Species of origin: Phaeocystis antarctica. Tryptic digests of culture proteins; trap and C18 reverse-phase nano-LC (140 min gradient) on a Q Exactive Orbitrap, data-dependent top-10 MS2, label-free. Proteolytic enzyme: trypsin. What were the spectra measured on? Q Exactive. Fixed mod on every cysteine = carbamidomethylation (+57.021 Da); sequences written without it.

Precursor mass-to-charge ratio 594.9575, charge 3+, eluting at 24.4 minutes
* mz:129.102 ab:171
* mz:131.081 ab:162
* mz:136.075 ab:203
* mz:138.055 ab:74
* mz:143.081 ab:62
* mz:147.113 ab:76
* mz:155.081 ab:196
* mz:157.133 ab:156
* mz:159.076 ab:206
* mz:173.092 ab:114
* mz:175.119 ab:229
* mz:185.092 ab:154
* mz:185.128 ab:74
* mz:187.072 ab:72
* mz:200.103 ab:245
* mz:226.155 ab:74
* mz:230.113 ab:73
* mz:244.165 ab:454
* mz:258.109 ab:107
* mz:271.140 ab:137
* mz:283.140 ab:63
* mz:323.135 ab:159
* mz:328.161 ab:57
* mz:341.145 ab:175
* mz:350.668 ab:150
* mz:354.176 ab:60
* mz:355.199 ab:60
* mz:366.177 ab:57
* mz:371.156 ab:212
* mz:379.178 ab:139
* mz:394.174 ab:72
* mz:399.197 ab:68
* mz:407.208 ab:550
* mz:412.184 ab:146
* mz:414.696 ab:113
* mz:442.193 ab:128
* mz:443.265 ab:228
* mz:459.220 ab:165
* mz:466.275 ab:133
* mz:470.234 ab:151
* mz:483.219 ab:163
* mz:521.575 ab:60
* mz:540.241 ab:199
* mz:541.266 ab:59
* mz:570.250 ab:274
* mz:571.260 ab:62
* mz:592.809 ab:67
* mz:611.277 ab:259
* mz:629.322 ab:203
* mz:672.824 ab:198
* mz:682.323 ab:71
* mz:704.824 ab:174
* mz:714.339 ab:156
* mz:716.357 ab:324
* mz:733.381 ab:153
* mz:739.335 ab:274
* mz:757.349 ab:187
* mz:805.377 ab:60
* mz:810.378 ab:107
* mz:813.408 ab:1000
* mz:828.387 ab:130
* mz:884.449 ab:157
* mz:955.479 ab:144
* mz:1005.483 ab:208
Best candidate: EGATAAGAAGAAAPSADAQPK, 99%
Mods: none | Chemical formula: C73H119N23O29 | Calculated monoisotopic mass: 1781.8544 Da | Bond coverage: 11 of 20 | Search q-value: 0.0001 | Protein: non-specific serine/threonine protein kinase (PANT1444_LOCUS16849, A0A7S0F5I5) | Protein positions: 326-346
Peaks accounted for:
147.113 y1 +K
244.165 y2 +P
443.265 y4 +AQ
629.322 y6 +AD
716.357 y7 +S
813.408 y8 +P
407.208 y8(2+)
884.449 y9 +A
955.479 y10 +A
187.072 b2 +EG
258.109 b3 +A
757.349 b10
828.387 b11 +A
129.102 y1-H2O
226.155 y2-H2O
355.199 y3-NH3
541.266 y5-NH3
341.145 b4-H2O
412.184 b5-H2O
483.219 b6-H2O
540.241 b7-H2O
611.277 b8-H2O
682.323 b9-H2O
739.335 b10-H2O
810.378 b11-H2O
159.076 a2
230.113 a3
143.081 internal AA
155.081 internal AT-H2O
173.092 internal AT
185.092 internal PS
200.103 internal AQ
271.140 internal AAGA
371.156 internal PSAD
442.193 internal PSADA
570.250 internal PSADAQ